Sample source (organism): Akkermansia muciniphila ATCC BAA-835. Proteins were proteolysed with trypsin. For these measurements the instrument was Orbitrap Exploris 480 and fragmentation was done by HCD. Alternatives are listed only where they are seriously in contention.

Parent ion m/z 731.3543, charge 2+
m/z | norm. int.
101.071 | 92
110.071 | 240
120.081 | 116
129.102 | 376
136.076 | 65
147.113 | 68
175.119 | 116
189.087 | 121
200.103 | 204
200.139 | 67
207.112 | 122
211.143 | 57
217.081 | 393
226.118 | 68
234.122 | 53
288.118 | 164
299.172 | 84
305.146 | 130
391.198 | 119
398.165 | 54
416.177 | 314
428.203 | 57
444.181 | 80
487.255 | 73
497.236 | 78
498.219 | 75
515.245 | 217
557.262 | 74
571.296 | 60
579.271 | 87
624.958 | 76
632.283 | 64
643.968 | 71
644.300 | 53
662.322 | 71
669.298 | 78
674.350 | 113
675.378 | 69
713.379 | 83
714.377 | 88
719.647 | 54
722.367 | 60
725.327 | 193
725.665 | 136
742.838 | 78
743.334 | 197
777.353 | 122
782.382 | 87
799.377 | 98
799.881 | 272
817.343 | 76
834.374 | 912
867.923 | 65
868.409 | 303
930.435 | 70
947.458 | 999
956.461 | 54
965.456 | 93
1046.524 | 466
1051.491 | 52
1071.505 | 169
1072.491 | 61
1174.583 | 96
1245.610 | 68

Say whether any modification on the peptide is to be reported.
No reportable modification.

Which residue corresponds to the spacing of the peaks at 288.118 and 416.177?
The two peaks differ by 128.059; this matches glutamine (Q), residue mass 128.059.

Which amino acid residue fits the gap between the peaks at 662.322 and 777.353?
They sit 115.031 apart, and that matches aspartate (D) (residue mass 115.027).

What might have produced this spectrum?
SEAQVIGDRDPQF - 0.99

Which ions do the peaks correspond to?
391.198 = y3; 662.322 = y5; 777.353 = y6; 834.374 = y7; 947.458 = y8; 1046.524 = y9; 1174.583 = y10; 1245.610 = y11; 217.081 = b2; 288.118 = b3; 416.177 = b4; 515.245 = b5; 1071.505 = b10; 817.343 = y7-NH3; 930.435 = y8-NH3; 398.165 = b4-H2O; 497.236 = b5-H2O; 498.219 = b5-NH3; 189.087 = a2; 200.103 = int(AQ); 226.118 = int(PQ); 299.172 = int(AQV); 444.181 = int(GDRD); 101.071 = imm(Q); 120.081 = imm(F)

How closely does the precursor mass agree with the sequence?
Theoretical m/z 731.3521; mass error +3.1 ppm.

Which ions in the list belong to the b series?
b2, b3, b4, b5 and b10.